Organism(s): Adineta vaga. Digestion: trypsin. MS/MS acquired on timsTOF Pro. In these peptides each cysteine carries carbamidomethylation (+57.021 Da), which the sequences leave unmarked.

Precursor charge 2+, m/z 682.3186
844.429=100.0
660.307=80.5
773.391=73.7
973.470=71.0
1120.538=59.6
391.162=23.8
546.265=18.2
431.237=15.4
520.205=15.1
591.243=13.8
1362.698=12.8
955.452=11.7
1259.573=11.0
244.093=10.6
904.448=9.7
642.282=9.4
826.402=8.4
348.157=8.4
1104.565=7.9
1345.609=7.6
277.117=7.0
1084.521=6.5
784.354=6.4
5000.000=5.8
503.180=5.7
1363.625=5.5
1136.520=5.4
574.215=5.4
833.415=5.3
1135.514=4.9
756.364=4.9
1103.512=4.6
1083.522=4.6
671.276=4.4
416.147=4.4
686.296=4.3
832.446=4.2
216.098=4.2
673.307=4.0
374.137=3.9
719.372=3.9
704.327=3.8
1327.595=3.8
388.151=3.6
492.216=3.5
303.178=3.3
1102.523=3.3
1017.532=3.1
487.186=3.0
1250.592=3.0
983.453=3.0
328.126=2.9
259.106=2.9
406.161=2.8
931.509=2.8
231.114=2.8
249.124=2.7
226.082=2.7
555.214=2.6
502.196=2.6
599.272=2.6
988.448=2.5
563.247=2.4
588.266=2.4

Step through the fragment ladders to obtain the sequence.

A neutral mass of 1362.623 Da follows from the precursor at m/z 682.3186 with charge 2+.

We read the y series from the C-terminus, starting from water plus a proton (19.018):
y2 303.178: +284.160 = a gap that could be Q + R
y3 431.237: +128.059 = Q
y4 546.265: +115.028 = D
y5 660.307: +114.042 = N
y6 773.391: +113.084 = L/I
y7 844.429: +71.038 = A
y8 973.470: +129.041 = E
y9 1120.538: +147.068 = F
Step from the final y ion to the whole peptide (MH+): 243.09 = a gap that could be D + Q, or E + N, or G + W

In the b series, reading runs from the N-terminus and begins at a proton (1.007):
b2 244.093: +243.086 = a gap that could be D + Q, or E + N, or G + W
b3 391.162: +147.069 = F
b4 520.205: +129.043 = E
b5 591.243: +71.038 = A
b6 704.327: +113.084 = L/I

What the steps support is <gap 243.086>FEALNDQ<gap 284.160>; they leave the rest open. Read L as L or I.

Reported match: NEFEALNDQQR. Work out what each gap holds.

243.086 = NE (calculated 243.086)
284.160 = QR (calculated 284.160)
Peptide mass: 1362.616 Da (calculated).

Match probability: 99%
Ion assignments: 216.098: a2 | 226.082: b2-H2O | 244.093: b2 | 249.124: internal EF-CO | 259.106: internal EF-H2O | 277.117: internal EF | 303.178: y2 | 348.157: internal FEA | 374.137: b3-NH3 | 388.151: internal EFE-H2O | 391.162: b3 | 406.161: internal EFE | 431.237: y3 | 502.196: b4-H2O | 503.180: b4-NH3 | 520.205: b4 | 546.265: y4 | 563.247: a5 | 574.215: b5-NH3 | 591.243: b5 | 660.307: y5 | 673.307: precursor-H2O++ | 704.327: b6 | 756.364: y6-NH3 | 773.391: y6 | 844.429: y7 | 955.452: y8-H2O | 973.470: y8 | 1102.523: y9-H2O | 1103.512: y9-NH3 | 1120.538: y9 | 1363.625: precursor